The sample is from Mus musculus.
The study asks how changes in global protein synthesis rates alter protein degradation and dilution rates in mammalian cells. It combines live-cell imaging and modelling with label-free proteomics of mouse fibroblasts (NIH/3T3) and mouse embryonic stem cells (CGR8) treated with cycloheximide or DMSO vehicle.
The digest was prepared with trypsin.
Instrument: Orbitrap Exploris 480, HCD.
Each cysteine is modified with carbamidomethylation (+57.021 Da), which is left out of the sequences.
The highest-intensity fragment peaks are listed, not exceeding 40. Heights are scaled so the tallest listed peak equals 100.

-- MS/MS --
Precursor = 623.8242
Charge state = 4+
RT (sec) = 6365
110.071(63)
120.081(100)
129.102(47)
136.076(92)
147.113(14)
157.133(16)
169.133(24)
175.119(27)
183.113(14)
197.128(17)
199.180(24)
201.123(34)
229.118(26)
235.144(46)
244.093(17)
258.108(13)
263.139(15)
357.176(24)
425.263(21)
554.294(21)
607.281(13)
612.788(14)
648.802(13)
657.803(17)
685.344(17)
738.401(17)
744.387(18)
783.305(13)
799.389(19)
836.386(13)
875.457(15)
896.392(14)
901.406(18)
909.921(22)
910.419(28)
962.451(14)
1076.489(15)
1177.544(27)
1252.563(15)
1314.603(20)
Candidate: YVPVSCEKEVEALLHLAHQNR (prob. 60%)
Peak identities: [(175.12, "y1"), (738.40, "y6"), (875.46, "y7"), (263.14, "b2"), (235.14, "a2"), (110.07, "Imm-H"), (136.08, "Imm-Y")]